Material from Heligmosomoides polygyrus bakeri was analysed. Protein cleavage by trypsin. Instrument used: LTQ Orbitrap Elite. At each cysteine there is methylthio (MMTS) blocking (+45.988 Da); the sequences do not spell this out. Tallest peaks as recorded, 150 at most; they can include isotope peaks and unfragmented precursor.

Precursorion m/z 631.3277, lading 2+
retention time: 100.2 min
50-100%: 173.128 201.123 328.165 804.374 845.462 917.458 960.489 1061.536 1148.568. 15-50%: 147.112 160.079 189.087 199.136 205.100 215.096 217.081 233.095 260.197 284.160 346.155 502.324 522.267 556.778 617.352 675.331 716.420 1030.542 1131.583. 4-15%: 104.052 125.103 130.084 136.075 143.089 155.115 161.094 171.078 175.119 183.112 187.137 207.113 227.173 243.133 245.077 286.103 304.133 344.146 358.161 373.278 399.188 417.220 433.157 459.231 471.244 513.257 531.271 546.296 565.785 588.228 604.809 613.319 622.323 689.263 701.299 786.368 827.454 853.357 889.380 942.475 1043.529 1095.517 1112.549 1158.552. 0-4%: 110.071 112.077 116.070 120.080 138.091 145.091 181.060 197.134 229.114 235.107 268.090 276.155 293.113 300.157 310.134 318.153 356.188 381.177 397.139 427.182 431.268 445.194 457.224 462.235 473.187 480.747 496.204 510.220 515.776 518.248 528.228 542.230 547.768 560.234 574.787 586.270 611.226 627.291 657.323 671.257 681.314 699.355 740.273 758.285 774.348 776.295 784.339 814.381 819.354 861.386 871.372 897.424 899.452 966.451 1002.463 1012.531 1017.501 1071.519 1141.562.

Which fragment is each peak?
130.08  y1-17
147.11  y1
161.09  internal-ST-28
171.08  internal-ST-18
173.13  a2
183.11  b2-18
189.09  internal-ST
201.12  b2
217.08  internal-TD
243.13  internal-EL
245.08  internal-DE
260.20  y2
284.16  b3-18
344.15  internal-DEV
358.16  internal-DEL
373.28  y3
399.19  b4-18
433.16  internal-STDE
445.19  internal-TDEV
471.24  internal-DELL
473.19  internal-EVDE
480.75  y8^2
502.32  y4
522.27  y9-18^2
528.23  b5-18
531.27  y9^2
565.79  y10-18^2
574.79  y10^2
617.35  y5
622.32  p-18^2
716.42  y6
827.45  y7-18
845.46  y7
861.39  a8
871.37  b8-18
889.38  b8
942.48  y8-18
960.49  y8
1002.46  b9
1043.53  y9-18
1061.54  y9
1148.57  y10

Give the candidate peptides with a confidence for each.
  LSTDEVDELLK: 99%
Probably mixed in: MTLLEEELER, charge 2, m/z 631.82; its peaks: y1 175.12, b2 233.10, y5 675.33, y6 804.37, y7 917.46, y8 1030.54, y9 1131.58